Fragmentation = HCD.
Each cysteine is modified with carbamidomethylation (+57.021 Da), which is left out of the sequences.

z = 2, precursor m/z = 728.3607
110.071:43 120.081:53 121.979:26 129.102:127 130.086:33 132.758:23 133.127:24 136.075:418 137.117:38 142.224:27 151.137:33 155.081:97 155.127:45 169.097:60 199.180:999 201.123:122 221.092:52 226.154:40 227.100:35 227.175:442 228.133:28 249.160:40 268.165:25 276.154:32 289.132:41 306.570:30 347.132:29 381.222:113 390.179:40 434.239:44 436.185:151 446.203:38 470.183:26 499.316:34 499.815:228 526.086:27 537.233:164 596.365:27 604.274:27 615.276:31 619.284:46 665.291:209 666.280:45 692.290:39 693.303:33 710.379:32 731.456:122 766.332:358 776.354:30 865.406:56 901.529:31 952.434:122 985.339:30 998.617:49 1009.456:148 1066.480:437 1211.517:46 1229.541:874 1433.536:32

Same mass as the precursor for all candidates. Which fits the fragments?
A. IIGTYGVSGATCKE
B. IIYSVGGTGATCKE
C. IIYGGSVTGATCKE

C

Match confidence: firm
Fragment assignments:
Y immonium: 136.075
a2: 199.180
internal VT: 201.123
internal YG: 221.092
b2: 227.175
y2: 276.154
internal CK: 289.132
internal TCK: 390.179
y3: 436.185
y4: 537.233
y12²⁺: 615.276
y6: 665.291
y7: 766.332
y8: 865.406
y9: 952.434
y10: 1009.456
y11: 1066.480
y12: 1229.541